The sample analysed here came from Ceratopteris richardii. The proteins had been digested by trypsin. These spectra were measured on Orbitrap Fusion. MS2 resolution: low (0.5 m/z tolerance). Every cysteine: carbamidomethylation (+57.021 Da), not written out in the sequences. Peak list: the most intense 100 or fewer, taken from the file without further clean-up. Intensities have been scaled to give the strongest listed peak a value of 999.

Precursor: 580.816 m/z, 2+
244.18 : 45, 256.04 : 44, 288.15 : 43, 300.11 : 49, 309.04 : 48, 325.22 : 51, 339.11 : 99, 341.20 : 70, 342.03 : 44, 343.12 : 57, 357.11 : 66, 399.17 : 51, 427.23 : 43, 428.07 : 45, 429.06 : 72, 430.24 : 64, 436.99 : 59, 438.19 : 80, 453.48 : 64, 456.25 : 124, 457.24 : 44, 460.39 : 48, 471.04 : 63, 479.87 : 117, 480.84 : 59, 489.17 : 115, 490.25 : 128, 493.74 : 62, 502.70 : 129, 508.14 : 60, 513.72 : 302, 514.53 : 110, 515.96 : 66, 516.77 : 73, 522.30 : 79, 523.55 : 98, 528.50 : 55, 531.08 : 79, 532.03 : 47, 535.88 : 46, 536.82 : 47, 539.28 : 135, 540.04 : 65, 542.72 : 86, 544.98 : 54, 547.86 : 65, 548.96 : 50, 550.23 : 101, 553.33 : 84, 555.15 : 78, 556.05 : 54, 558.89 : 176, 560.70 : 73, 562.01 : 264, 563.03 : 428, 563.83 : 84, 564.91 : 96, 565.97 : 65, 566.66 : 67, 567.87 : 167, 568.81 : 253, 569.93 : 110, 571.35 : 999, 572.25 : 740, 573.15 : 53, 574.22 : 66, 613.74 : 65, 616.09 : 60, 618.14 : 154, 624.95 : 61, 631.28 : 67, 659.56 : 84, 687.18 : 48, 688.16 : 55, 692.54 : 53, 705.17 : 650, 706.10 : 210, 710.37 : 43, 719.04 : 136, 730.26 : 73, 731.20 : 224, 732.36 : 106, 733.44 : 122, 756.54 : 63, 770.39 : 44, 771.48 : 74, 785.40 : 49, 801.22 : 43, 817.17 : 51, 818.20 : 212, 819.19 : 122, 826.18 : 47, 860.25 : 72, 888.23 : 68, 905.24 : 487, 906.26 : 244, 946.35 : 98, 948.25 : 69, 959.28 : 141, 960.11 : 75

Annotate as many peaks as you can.
y2 +IR at 288.15; y4 +NS at 489.17; y5 +E at 618.14; y6 +S at 705.17; y7 +L at 818.20; y8 +S at 905.24; y9++ +V at 502.70; b3 +VGV at 256.04; b4 +S at 343.12; b5 +L at 456.25; y3-H2O at 357.11; y6-H2O at 687.18; b5-H2O at 438.19; p-H2O++ at 571.35; b5 iso1 at 457.24; y6 iso1 at 706.10; y7 iso1 at 819.19; y8 iso1 at 906.26

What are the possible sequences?
VGVSLSENSIR, probability 99%

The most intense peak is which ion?
Peak m/z 571.35 -> p-H2O++: the whole peptide after loss of water.

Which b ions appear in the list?
b3, b4 and b5.